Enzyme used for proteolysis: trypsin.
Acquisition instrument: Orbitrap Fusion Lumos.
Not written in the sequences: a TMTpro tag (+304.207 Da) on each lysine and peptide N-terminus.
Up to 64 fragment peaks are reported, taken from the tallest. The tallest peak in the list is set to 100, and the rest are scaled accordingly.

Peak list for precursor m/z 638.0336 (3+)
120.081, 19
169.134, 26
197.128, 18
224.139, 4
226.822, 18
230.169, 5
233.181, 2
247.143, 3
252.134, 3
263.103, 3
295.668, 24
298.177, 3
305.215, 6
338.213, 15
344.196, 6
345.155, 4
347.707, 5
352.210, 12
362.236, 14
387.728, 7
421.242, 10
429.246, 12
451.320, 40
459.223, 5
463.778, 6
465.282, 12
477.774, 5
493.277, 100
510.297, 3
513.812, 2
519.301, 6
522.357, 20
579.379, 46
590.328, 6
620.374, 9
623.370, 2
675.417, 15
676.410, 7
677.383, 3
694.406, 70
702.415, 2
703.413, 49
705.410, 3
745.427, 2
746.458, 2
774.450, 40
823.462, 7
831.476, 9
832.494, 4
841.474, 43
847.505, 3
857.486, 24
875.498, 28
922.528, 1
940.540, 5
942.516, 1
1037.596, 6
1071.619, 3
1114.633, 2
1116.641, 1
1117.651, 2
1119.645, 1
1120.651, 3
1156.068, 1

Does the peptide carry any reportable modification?
Nope.

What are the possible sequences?
* GMPIATPVFDGAK (confident, 99%)

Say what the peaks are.
imm. F = 120.081; int(PV-CO) = 169.134; int(PV) = 197.128; int(VF) = 247.143; int(FD) = 263.103; int(TPV) = 298.177; intact tag = 305.215; int(PVF) = 344.196; y4²⁺ = 347.707; b1 = 362.236; y5²⁺ = 421.242; y1 = 451.320; int(PVFD) = 459.223; a2 = 465.282; b2 = 493.277; y7-H2O²⁺ = 510.297; y7²⁺ = 519.301; y2 = 522.357; y3 = 579.379; b3 = 590.328; a4 = 675.417; y4-NH3 = 677.383; y4 = 694.406; b4 = 703.413; a5 = 746.458; b5 = 774.450; y5-H2O = 823.462; y5 = 841.474; a6 = 847.505; b6-H2O = 857.486; b6 = 875.498; y6-H2O = 922.528; y6 = 940.540; y7 = 1037.596; b8 = 1071.619

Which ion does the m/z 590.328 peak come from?
The peak at m/z 590.328 is assigned to b3, which represents the first 3 residues (GMP), charge 1+.